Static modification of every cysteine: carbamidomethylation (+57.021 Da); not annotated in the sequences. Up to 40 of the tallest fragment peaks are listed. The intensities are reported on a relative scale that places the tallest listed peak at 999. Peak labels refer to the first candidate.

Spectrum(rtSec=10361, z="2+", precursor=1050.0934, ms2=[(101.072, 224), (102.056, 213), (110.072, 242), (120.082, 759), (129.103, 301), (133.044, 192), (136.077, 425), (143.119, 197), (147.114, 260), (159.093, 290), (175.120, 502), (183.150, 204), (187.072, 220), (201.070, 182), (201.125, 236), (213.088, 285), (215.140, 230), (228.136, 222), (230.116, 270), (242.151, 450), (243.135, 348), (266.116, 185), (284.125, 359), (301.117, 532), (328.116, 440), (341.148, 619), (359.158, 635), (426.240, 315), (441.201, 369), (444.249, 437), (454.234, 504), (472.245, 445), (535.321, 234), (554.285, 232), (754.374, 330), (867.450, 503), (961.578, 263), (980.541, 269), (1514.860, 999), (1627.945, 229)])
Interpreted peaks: 101.072 is imm. Q | 102.056 is a1 | 120.082 is imm. F | 129.103 is y1-H2O | 147.114 is y1 | 213.088 is b2-H2O | 215.140 is internal EL-CO | 230.116 is internal TAG | 242.151 is internal IQ | 243.135 is internal EL | 284.125 is b3-H2O | 328.116 is internal PDD | 341.148 is b4-H2O | 359.158 is b4 | 441.201 is internal LPDD | 444.249 is a5 | 454.234 is b5-H2O | 472.245 is b5 | 535.321 is y4 | 554.285 is internal PDDIL | 961.578 is y8 | 1514.860 is y13 | 1627.945 is y14
Top hit: ETAGILPDDILAELIQFIK (prob. 90%)
Modified residues: none
Share of listed intensity explained: 64%
Measured neutral mass: 2098.172 Da
Residues whose order the peaks leave open: E1-G4, P7-L11, A12-I15, Q16-I18

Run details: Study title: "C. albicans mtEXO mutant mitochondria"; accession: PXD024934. The sample was sourced from Candida albicans. Sample conditions: material: isolated mitochondria; extract: FASP trypsin digest. The peptides result from digestion with trypsin. Fragmentation by HCD; spectra measured on LTQ Orbitrap Elite.